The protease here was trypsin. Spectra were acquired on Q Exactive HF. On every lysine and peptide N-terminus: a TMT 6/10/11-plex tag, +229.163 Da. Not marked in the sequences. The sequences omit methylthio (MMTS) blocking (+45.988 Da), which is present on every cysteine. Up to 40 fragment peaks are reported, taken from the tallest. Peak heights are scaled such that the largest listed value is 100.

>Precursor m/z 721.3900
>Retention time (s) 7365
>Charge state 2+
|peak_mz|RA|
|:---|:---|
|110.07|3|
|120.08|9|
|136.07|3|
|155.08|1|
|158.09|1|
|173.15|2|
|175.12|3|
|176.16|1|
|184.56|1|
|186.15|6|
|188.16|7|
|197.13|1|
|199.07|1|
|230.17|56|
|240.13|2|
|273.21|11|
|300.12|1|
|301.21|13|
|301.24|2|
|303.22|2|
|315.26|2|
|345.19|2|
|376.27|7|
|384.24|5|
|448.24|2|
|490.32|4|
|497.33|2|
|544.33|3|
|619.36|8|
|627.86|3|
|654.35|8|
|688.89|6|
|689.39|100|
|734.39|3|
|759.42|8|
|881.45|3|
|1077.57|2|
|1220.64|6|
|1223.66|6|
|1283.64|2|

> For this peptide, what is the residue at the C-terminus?
Lysine, K.

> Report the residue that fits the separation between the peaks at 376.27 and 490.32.
Gap 114.05: asparagine (N), residue mass 114.04.

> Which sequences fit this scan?
AM[+15.9949]LFDENK
Match probability: 99%

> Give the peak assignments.
120.08: imm. F; 230.17: cleaved tag; 273.21: a1; 301.21: b1; 376.27: y1; 384.24: b2-64; 448.24: b2; 490.32: y2; 497.33: b3-64; 619.36: y3; 689.39: parent-64^2+; 734.39: y4; 759.42: b5-64; 881.45: y5; 1077.57: y7-64

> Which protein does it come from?
Serine/threonine-protein kinase MRCK beta (Cdc42bpb, Q7TT50, Mus musculus), residues 767 to 774 (other genes whose proteins hold it: 1).

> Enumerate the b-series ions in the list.
b1 and b2.